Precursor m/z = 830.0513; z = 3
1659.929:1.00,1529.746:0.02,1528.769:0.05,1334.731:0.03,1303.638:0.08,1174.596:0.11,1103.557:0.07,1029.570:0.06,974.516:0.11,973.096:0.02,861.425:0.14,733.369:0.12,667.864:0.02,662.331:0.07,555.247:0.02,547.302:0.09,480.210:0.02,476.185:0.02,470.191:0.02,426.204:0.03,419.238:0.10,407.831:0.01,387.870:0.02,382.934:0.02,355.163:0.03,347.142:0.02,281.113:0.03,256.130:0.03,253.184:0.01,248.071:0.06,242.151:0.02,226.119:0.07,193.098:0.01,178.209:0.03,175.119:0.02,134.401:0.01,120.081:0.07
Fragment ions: 120.081 (F immonium), 175.119 (y1), 226.119 (internal PQ), 242.151 (internal QL), 248.071 (b2), 347.142 (b3), 355.163 (internal PQE), 419.238 (y3), 426.204 (internal PQEA), 470.191 (internal DPQE), 476.185 (b4), 547.302 (y4), 555.247 (internal PQEAE), 662.331 (y5), 733.369 (y6), 861.425 (y7), 974.516 (y8), 1103.557 (y9), 1174.596 (y10), 1303.638 (y11), 1528.769 (y13)
Assignment: SC(+57.02)VEAGQLDPQEAELQADQPFR (prob. 99%)
PTMs: carbamidomethylation on C2 | Formula: C104H162N30O39S | Cleavages seen: 14 of 21 | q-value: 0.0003 | Protein: Hemolin (LOC113507179, A0A7E5WY89) | Taxon: Trichoplusia ni | Residues whose order the peaks leave open: S1-C2, A5-D9, P10-Q11, P20-F21

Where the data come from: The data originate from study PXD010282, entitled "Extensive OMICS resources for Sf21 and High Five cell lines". The study covers Spodoptera frugiperda and Trichoplusia ni. Experimental condition: strain: High Five; material: cells; extract: tryptic peptides, high pH reversed-phase prefractionated; method: MaxQuant Andromeda peak list, HCD FTMS. Peptides were produced with trypsin as the protease. Where isotope peaks gave a fragment's charge, it was converted to its singly charged m/z.